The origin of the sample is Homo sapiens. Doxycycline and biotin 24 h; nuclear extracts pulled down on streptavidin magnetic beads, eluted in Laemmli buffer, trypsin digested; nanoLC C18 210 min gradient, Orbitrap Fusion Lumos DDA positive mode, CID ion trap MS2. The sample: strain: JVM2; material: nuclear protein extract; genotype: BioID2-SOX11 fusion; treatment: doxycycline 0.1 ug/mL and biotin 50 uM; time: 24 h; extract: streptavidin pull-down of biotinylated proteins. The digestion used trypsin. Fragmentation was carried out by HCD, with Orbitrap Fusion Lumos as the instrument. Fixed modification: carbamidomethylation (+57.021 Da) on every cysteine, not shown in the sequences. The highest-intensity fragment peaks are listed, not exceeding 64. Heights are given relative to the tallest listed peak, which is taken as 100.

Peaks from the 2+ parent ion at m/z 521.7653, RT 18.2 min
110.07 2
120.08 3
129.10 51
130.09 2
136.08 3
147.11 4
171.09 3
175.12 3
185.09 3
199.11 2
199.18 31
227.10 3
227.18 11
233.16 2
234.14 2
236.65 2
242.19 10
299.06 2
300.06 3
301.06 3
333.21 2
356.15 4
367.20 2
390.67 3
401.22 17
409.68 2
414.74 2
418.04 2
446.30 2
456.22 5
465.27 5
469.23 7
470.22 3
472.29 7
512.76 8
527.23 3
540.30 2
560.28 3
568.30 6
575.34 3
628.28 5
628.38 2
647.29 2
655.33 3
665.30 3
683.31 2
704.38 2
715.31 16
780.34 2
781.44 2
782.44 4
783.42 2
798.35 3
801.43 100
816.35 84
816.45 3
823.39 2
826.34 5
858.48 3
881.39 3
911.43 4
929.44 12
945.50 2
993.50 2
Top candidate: LLTSTCGYK, probability 0.99
Modified residues: only the fixed ones; Error: -0.4 ppm; Cleavages seen: 7 of 8; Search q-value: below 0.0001; Protein's organism: Homo sapiens; Measured neutral mass: 1041.516 Da
Fragment ions: 129.10 y1-18; 130.09 y1-17; 136.08 imm(Y); 147.11 y1; 199.18 a2; 227.18 b2; 367.20 y3; 456.22 y8-18^2; 512.76 p-18^2; 527.23 y4; 628.28 y5; 715.31 y6; 798.35 y7-18; 816.35 y7; 911.43 y8-18; 929.44 y8
Probable second peptide in the scan: LKPEELVSK/2 at m/z 521.81, with 234.14 y2; 242.19 b2; 333.21 y3; 446.30 y4; 575.34 y5; 704.38 y6; 801.43 y7